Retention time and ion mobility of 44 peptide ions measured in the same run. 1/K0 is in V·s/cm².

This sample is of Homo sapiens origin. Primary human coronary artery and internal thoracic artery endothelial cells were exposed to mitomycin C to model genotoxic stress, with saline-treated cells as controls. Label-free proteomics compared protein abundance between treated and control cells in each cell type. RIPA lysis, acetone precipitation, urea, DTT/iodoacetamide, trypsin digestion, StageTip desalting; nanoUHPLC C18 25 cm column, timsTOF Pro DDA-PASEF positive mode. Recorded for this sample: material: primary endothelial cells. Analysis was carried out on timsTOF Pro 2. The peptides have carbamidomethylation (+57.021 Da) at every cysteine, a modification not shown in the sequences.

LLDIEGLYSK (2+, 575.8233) RT 42.4 min; 1/K0 = 0.883
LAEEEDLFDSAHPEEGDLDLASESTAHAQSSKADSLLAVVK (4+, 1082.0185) RT 49.6 min; 1/K0 = 1.193
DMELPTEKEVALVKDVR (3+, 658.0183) RT 37.2 min; 1/K0 = 0.906
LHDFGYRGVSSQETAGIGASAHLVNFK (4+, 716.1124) RT 35.2 min; 1/K0 = 0.988
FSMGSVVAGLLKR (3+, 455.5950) RT 53.3 min; 1/K0 = 0.785
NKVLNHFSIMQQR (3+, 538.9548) RT 20.9 min; 1/K0 = 0.772
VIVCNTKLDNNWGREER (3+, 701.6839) RT 19.8 min; 1/K0 = 0.916
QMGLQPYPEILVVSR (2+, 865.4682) RT 52.0 min; 1/K0 = 1.097
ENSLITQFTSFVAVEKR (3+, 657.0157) RT 56.3 min; 1/K0 = 0.868
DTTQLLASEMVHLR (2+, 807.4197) RT 45.3 min; 1/K0 = 1.095
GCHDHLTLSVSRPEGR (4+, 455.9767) RT 13.5 min; 1/K0 = 0.798
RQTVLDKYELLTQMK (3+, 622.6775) RT 34.3 min; 1/K0 = 0.860
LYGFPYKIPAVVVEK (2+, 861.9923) RT 50.7 min; 1/K0 = 1.084
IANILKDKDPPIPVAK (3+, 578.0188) RT 30.1 min; 1/K0 = 0.884
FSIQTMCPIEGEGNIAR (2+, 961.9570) RT 41.5 min; 1/K0 = 1.133
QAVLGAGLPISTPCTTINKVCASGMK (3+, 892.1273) RT 45.4 min; 1/K0 = 0.997
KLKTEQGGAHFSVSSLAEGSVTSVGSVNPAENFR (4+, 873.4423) RT 40.8 min; 1/K0 = 0.958
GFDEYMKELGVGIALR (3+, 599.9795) RT 56.0 min; 1/K0 = 0.855
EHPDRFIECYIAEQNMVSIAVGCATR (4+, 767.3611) RT 53.0 min; 1/K0 = 0.946
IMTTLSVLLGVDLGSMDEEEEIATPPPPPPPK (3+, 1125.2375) RT 62.4 min; 1/K0 = 1.222
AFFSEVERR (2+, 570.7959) RT 19.7 min; 1/K0 = 0.889
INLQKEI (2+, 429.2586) RT 22.3 min; 1/K0 = 0.755
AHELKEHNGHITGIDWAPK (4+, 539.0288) RT 18.0 min; 1/K0 = 0.864
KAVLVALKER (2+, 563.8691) RT 13.7 min; 1/K0 = 0.920
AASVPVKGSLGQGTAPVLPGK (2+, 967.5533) RT 27.5 min; 1/K0 = 1.207
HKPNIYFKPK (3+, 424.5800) RT 9.8 min; 1/K0 = 0.733
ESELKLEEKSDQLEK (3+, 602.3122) RT 15.0 min; 1/K0 = 0.868
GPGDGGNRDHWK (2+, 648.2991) RT 6.3 min; 1/K0 = 0.906
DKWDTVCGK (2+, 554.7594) RT 11.1 min; 1/K0 = 0.841
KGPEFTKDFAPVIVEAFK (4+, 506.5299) RT 50.9 min; 1/K0 = 0.805
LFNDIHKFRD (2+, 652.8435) RT 19.5 min; 1/K0 = 0.951
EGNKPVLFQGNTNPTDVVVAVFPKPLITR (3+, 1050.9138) RT 57.9 min; 1/K0 = 1.158
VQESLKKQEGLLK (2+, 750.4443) RT 12.6 min; 1/K0 = 1.026
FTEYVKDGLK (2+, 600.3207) RT 17.6 min; 1/K0 = 0.930
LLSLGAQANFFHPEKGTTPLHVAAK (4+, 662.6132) RT 41.2 min; 1/K0 = 0.917
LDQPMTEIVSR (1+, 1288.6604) RT 27.4 min; 1/K0 = 1.543
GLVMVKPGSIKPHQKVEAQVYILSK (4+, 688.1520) RT 31.3 min; 1/K0 = 0.957
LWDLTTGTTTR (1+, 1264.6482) RT 32.2 min; 1/K0 = 1.541
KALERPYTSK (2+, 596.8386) RT 6.8 min; 1/K0 = 0.907
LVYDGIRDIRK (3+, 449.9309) RT 18.8 min; 1/K0 = 0.726
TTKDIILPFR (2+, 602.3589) RT 34.7 min; 1/K0 = 0.914
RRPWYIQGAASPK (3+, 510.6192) RT 15.9 min; 1/K0 = 0.821
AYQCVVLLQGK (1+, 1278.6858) RT 29.3 min; 1/K0 = 1.548
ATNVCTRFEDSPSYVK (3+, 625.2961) RT 19.9 min; 1/K0 = 0.853